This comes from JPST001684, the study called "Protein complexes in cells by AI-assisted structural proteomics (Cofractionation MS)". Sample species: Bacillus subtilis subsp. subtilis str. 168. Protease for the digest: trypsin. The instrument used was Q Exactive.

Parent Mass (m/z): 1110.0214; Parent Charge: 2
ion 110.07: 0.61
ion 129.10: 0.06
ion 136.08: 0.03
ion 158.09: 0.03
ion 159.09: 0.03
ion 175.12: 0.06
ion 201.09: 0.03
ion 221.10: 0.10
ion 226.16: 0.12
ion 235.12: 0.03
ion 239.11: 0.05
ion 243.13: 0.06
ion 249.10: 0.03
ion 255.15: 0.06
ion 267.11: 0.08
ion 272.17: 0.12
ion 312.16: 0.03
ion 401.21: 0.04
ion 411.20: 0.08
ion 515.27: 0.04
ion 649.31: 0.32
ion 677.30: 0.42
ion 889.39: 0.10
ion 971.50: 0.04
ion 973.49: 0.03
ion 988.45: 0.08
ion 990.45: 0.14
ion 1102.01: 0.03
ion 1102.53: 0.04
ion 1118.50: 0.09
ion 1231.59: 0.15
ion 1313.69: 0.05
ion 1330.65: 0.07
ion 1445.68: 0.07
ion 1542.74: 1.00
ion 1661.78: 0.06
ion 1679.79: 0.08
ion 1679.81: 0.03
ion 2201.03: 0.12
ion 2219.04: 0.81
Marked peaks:
| m/z | ion |
|---|---|
| 175.12 | y1 +R |
| 272.17 | y2 +P |
| 515.27 | y4 +GW |
| 990.45 | y9 |
| 1118.50 | y10 +Q |
| 1231.59 | y11 +I |
| 1330.65 | y12 +V |
| 1445.68 | y13 +D |
| 1542.74 | y14 +P |
| 1679.79 | y15 +H |
| 411.20 | b3 +[-17.0265]-QWI |
| 677.30 | b5 +EH |
| 889.39 | b7 +PD |
| 988.45 | b8 +V |
| 158.09 | y1-NH3 |
| 255.15 | y2-NH3 |
| 1661.78 | y15-H2O |
| 649.31 | a5 |
| 2219.04 | prec |
| 235.12 | internal-HP |
| 239.11 | internal-EH-CO |
| 243.13 | internal-IE |
| 249.10 | internal-EH-H2O |
| 267.11 | internal-EH |
| 312.16 | internal-PDV |
| 110.07 | Imm-H |
| 159.09 | Imm-W |
First choice: [-17.0265]-QWIEHPDVIQGGEMTGWPR (99%)
Calculated monoisotopic mass: 2218.0266 Da
Mass error: +0.8 ppm
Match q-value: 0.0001
Protein: Putative adenine deaminase YerA (yerA, O34909)
Species: Bacillus subtilis
Precursor neutral mass: 2218.028 Da
Residues whose order the peaks leave open: Q1-I3, G11-T15, G16-W17